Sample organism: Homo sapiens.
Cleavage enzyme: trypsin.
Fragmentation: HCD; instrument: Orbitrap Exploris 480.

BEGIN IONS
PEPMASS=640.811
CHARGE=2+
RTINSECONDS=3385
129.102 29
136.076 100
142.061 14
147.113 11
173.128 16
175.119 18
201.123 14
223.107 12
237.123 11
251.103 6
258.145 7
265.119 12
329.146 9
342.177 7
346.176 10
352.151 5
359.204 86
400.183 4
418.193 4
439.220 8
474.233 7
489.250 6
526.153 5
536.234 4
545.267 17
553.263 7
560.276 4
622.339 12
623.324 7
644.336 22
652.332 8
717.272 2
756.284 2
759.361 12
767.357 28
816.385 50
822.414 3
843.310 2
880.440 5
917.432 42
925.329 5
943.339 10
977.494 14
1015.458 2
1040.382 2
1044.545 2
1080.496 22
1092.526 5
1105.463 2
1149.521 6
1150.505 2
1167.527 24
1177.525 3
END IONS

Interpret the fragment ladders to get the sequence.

A neutral mass of 1279.607 Da follows from the precursor at m/z 640.811 with charge 2+.

y ions read from the C-terminal end; the starting point is water plus a proton (19.018):
y1 175.119: +156.101 = R
y3 359.204: +184.085 = a gap consistent with P + S
y4 474.233: +115.029 = D
y5 545.267: +71.034 = A
y6 644.336: +99.069 = V
y7 759.361: +115.025 = D
y8 816.385: +57.024 = G
y9 917.432: +101.047 = T
y10 1080.496: +163.064 = Y
y11 1167.527: +87.031 = S
How far from the last y ion to MH+? 113.09 = L/I

Result: LSYTGDVAD<184.085>R, incomplete where a mass is shown. L is written for L/I.

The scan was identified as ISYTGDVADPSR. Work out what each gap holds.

- PS: calculated 184.085, observed 184.085
The whole peptide comes to 1279.604 Da, against 1279.607 measured.

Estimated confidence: secure
Explained peaks: 136.076 -> Y immonium, 173.128 -> a2, 175.119 -> y1, 201.123 -> b2, 223.107 -> int(SY-CO), 237.123 -> int(YT-CO), 251.103 -> int(SY), 265.119 -> int(YT), 342.177 -> y3-NH3, 346.176 -> b3-H2O, 352.151 -> int(SYT), 359.204 -> y3, 400.183 -> y8-NH3^2, 474.233 -> y4, 545.267 -> y5, 644.336 -> y6, 759.361 -> y7, 816.385 -> y8, 917.432 -> y9, 1080.496 -> y10, 1149.521 -> y11-H2O, 1150.505 -> y11-NH3, 1167.527 -> y11